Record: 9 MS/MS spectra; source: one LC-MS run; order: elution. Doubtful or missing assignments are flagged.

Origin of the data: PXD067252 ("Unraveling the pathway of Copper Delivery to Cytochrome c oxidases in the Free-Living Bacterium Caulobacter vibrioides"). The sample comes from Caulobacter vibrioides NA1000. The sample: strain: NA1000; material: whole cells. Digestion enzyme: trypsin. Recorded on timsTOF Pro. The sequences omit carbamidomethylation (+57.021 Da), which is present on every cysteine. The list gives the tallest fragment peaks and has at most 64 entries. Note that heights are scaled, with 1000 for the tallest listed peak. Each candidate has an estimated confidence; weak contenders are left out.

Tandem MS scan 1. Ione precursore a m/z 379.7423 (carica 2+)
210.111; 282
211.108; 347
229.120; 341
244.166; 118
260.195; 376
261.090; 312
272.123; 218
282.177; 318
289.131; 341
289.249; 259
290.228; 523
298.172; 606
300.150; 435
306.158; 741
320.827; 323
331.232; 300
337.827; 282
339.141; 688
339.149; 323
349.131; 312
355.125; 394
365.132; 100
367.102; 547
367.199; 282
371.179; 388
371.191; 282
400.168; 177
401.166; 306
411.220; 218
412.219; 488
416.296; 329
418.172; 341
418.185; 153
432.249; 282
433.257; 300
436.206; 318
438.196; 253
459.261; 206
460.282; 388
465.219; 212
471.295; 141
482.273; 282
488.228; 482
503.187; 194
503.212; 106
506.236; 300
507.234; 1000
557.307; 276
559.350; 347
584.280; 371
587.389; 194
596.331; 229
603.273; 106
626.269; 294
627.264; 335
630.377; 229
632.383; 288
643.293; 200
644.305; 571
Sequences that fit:
* KAVEAIK	possible, 60%
* KAVEALK	unlikely, 30%
Fragment ions, assuming the first: y2 at 260.20 | b3-NH3 at 282.18 | b6-NH3^2 at 298.17 | y3 at 331.23 | b4-NH3 at 411.22 | y6 at 630.38

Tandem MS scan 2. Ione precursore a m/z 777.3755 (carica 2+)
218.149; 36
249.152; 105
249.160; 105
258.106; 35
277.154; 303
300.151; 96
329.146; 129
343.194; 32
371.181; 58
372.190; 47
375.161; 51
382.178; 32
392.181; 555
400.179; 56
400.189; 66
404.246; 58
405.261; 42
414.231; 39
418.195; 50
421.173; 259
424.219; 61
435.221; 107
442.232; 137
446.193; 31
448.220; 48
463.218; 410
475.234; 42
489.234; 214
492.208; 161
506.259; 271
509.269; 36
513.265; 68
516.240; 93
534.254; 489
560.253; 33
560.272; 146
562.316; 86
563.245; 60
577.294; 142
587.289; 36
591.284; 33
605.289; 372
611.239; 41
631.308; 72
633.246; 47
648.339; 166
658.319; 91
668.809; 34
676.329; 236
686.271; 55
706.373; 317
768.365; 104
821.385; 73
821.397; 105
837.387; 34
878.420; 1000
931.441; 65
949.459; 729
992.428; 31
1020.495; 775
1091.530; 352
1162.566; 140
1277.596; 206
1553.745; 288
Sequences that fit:
* YDLACVVGLEQMR	likely, 80%
* YLDACVVGLEQMR	unlikely, 10%
Fragment ions, assuming the first: b3 at 392.18 | a4 at 435.22 | b4 at 463.22 | p-H2O^2 at 768.37 | b7 at 821.39 | y9 at 1091.53 | y10 at 1162.57 | p at 1553.75

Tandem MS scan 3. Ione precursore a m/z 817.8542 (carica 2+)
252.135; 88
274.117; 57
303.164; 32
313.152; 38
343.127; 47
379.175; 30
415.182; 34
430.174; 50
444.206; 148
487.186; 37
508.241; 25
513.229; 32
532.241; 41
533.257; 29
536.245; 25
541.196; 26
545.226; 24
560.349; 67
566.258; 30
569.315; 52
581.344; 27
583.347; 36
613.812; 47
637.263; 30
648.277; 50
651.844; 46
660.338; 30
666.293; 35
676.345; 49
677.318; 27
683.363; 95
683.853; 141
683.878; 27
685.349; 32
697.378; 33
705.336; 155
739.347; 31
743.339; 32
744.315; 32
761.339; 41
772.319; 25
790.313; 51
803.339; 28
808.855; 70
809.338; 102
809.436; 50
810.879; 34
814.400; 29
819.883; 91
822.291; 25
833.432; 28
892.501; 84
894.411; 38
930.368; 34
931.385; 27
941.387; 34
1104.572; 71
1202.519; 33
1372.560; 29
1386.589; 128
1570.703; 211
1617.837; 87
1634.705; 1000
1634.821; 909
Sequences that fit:
* TFWENHDPTQGM[Oxidation]R	probable, 90%
PTMs: oxidation on M12; Formula: C70H99N21O23S; Share of listed intensity explained: 32%; Protein match: Peptide methionine sulfoxide reductase MsrA 1 (msrA1, Q9A9I6); Protein's organism: Caulobacter vibrioides
Fragment ions: y3 at 379.18 | y9^2 at 536.25 | b11-H2O^2 at 648.28 | y6 at 705.34 | y7-NH3 at 803.34 | p-H2O^2 at 808.86 | p-NH3^2 at 809.34 | b7 at 930.37 | y11 at 1386.59 | p at 1634.71

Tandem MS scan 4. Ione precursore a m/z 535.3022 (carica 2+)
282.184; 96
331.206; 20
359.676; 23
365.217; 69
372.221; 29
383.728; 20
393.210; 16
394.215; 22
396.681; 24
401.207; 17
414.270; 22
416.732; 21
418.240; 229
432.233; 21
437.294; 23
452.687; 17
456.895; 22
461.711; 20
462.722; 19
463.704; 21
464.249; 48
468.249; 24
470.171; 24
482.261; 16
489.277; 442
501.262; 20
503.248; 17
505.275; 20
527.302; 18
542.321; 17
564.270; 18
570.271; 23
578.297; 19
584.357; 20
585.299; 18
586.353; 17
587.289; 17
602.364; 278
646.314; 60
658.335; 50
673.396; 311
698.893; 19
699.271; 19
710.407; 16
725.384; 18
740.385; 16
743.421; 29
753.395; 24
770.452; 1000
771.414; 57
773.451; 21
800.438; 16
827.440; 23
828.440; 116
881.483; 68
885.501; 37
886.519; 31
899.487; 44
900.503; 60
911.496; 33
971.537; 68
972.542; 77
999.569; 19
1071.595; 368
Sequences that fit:
* AVEPALASVGR	confident, 99%
PTMs: none; Formula: C46H80N14O15; Share of listed intensity explained: 56%; Protein match: Endonuclease (CCNA_00579, A0A0H3C426); Protein's organism: Caulobacter vibrioides
Fragment ions: y3 at 331.21 | y4-NH3 at 401.21 | y4 at 418.24 | b5 at 468.25 | y5 at 489.28 | y6-H2O at 584.36 | y6 at 602.36 | y7 at 673.40 | y8 at 770.45 | y9-H2O at 881.48 | y9 at 899.49
Likely also present: RADLMALGPK, 2+, precursor 536.30. Ions: y4 at 414.27 | b6 at 658.34 | b7 at 771.41 | b8 at 828.44

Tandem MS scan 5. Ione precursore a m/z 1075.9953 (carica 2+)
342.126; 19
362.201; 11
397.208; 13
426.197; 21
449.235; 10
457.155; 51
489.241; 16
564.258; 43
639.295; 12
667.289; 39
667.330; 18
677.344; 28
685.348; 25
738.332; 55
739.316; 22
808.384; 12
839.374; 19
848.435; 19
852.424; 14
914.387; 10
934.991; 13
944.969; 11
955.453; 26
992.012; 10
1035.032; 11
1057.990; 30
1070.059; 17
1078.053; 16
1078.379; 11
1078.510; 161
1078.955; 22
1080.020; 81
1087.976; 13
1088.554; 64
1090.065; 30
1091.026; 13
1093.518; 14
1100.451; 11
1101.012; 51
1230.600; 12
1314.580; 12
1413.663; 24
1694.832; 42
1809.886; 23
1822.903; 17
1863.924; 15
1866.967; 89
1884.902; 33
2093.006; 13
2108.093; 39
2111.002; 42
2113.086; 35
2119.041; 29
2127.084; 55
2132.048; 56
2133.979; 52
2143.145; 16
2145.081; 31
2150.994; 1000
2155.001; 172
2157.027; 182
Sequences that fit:
* DPEDPIATGQATFMLDSSAGK	probable, 90%
PTMs: none; Formula: C91H143N23O35S; Share of listed intensity explained: 46%; Protein match: PaaI-family thioesterase (CCNA_03760, A0A0H3CE86); Protein's organism: Caulobacter vibrioides
Fragment ions: b3 at 342.13 | y4 at 362.20 | y5 at 449.24 | b4 at 457.16 | y6 at 564.26 | a6 at 639.30 | b6 at 667.29 | y7 at 677.34 | b7 at 738.33 | y8 at 808.38 | b8 at 839.37 | y9 at 955.45 | y14 at 1413.66 | y17 at 1694.83 | y18 at 1809.89 | p at 2150.99

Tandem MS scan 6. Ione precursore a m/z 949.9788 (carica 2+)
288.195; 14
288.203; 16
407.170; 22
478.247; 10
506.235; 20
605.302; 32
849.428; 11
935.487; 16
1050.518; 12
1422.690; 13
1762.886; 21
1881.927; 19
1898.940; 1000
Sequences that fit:
* HGPDVVMLDNFSLADLR	probable, 90%
PTMs: none; Formula: C83H131N23O26S; Share of listed intensity explained: 94%; Protein match: Probable nicotinate-nucleotide pyrophosphorylase [carboxylating] (CCNA_03009, A0A0H3CB69); Protein's organism: Caulobacter vibrioides
Fragment ions: y2 at 288.20 | b4 at 407.17 | b5 at 506.24 | b6 at 605.30 | b8 at 849.43 | y8 at 935.49 | y9 at 1050.52 | p at 1898.94

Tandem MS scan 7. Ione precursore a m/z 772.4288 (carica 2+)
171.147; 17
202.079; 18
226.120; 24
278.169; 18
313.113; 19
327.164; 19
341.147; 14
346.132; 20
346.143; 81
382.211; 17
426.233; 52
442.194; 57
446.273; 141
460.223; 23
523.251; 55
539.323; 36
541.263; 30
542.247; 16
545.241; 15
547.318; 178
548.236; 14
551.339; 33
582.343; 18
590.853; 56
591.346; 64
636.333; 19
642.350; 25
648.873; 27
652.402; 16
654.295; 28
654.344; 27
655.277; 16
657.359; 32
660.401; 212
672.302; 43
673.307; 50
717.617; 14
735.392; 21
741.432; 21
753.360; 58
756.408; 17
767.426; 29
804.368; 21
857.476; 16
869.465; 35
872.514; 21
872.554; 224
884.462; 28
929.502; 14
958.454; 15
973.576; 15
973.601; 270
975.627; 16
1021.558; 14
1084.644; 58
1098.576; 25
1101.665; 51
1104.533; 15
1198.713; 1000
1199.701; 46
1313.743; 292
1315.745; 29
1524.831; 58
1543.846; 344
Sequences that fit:
* MVDPQTVLLTGLTR	confident, 99%
PTMs: none; Formula: C67H118N18O21S; Share of listed intensity explained: 80%; Protein match: TldD/PmbA family protein (CCNA_02915, A0A0H3CB00); Protein's organism: Caulobacter vibrioides
Fragment ions: int(PQ) at 226.12 | int(PQT) at 327.16 | int(DPQ) at 341.15 | b3 at 346.14 | int(PQTV) at 426.23 | int(DPQT) at 442.19 | y4 at 446.27 | int(PQTVL) at 539.32 | y5 at 547.32 | y10^2 at 551.34 | y11-H2O^2 at 590.85 | y11-NH3^2 at 591.35 | y12-NH3^2 at 648.87 | int(PQTVLL) at 652.40 | b6-H2O at 654.30 | b6-NH3 at 655.28 | y6 at 660.40 | b6 at 672.30 | b7-H2O at 753.36 | y8 at 872.55 | b8 at 884.46 | y9 at 973.60 | y10-NH3 at 1084.64 | b10 at 1098.58 | y10 at 1101.67 | y11 at 1198.71 | y12 at 1313.74 | p at 1543.85

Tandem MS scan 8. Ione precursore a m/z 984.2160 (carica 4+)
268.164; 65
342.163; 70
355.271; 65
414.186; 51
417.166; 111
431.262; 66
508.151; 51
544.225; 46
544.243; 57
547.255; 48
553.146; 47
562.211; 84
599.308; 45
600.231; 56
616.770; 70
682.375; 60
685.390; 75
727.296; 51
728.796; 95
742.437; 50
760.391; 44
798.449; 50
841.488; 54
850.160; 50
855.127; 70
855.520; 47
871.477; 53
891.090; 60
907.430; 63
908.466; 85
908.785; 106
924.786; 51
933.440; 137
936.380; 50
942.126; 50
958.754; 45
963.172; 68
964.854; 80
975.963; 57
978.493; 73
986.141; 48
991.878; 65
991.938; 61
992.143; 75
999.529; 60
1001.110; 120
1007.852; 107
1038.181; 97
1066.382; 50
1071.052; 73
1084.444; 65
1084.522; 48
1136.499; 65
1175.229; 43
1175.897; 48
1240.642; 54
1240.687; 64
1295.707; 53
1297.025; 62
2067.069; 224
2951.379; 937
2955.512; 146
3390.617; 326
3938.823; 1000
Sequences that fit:
* FGHAMFMCESAEGEVLAVKPMNCPGHIQIFNVGQK	possible, 60%
* anything else	possible, 40%
Fragment ions: b3 at 342.16 | y4 at 431.26 | b5 at 544.23 | b27^3 at 1001.11 | y28^3 at 1038.18 | y11 at 1240.69 | y18 at 2067.07 | y30 at 3390.62

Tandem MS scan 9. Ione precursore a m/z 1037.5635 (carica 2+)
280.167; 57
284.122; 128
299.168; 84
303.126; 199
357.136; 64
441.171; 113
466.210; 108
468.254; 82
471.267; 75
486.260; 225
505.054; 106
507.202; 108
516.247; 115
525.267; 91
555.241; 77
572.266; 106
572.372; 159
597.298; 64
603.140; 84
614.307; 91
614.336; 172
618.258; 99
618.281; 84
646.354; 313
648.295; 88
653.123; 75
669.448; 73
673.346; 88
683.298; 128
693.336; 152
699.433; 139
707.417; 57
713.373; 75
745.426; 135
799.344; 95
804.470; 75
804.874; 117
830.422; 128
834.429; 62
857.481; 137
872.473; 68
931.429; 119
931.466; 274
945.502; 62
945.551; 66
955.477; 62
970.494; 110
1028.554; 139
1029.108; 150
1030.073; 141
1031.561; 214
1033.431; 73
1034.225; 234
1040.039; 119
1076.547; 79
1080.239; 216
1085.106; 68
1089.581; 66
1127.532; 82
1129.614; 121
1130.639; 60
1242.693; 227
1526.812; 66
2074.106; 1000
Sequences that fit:
* LTAEAGAFAIVVEGVAESLAR	probable, 90%
PTMs: none; Formula: C92H152N24O30; Share of listed intensity explained: 33%; Protein match: 3-methyl-2-oxobutanoate hydroxymethyltransferase (panB, B8GVL8); Protein's organism: Caulobacter vibrioides
Fragment ions: b5-H2O at 468.25 | b5 at 486.26 | b6-H2O at 525.27 | b7 at 614.31 | y6 at 646.35 | y7 at 745.43 | y9 at 931.47 | b10 at 945.50 | p-H2O^2 at 1028.55 | y11 at 1129.61 | y12 at 1242.69 | p at 2074.11